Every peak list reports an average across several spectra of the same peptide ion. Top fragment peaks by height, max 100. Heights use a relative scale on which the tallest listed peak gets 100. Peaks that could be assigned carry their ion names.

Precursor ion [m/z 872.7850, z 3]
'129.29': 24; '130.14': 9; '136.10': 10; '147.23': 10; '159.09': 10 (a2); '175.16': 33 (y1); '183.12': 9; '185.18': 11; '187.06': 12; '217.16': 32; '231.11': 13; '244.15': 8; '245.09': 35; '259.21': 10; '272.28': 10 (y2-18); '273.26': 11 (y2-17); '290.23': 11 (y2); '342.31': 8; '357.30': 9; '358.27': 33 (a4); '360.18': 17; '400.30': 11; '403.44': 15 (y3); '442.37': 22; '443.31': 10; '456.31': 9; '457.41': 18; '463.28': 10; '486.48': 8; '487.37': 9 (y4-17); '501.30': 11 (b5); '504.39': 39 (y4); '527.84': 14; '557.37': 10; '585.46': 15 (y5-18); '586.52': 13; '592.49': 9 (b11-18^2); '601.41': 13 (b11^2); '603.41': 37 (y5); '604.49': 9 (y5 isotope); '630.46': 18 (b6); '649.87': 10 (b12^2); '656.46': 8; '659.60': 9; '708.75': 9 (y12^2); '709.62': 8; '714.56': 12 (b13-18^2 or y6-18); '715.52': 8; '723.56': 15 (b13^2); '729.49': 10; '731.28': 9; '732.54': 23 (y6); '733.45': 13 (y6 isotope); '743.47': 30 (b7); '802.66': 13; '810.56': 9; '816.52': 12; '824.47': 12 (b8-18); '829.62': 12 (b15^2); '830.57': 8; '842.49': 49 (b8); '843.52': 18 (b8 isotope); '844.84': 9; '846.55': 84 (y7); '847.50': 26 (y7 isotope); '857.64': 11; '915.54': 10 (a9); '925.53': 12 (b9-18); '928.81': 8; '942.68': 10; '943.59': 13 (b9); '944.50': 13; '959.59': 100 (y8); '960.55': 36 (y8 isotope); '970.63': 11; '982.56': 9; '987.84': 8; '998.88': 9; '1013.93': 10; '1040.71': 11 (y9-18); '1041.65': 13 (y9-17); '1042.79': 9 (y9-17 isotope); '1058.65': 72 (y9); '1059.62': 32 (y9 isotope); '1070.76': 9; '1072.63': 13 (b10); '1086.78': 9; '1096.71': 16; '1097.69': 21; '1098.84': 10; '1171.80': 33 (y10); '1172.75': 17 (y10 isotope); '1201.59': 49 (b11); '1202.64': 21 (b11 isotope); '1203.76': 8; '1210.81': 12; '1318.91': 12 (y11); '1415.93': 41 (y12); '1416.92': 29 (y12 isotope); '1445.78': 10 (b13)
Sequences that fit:
1. DAAKDEIVTEEPFLVLNEVTIDR (confidence 0.99)
Formula: C115H186N28O41
Theoretical neutral mass: 2615.3330 Da
Intensity explained: 65%
Bonds covered: 18 of 22

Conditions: The sample originates from Zea mays. Fragmentation by HCD. Low-resolution MS/MS; allow 0.5 m/z on fragment masses.